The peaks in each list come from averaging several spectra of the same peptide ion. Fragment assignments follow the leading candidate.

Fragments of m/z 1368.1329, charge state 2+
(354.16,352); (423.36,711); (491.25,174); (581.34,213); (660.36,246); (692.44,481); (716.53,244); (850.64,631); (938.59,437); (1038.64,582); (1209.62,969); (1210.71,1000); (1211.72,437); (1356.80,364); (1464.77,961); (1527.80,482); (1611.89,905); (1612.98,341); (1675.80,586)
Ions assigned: 423.36 [y3], 692.44 [y6], 850.64 [y8], 1038.64 [y10], 1209.62 [y12], 1356.80 [y13], 1675.80 [y16]
Best hit: GTAVNVQC[+57.0215]MVFGN[+0.9840]M[+15.9949]GNTSGTGVLFTR
Confidence: 0.35
Competing matches: GTAVNVQC[+57.0215]MVFGNM[+15.9949]GN[+0.9840]TSGTGVLFTR (prob. 0.25); GTAVNVQ[+0.9840]C[+57.0215]MVFGNM[+15.9949]GNTSGTGVLFTR (prob. 0.10); GTAVN[+0.9840]VQC[+57.0215]MVFGNM[+15.9949]GNTSGTGVLFTR (prob. 0.10)
The fragments leave the site open.

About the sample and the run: This one is from Zea mays. Dissociation method: HCD. Fragment m/z values are accurate only to about 0.5.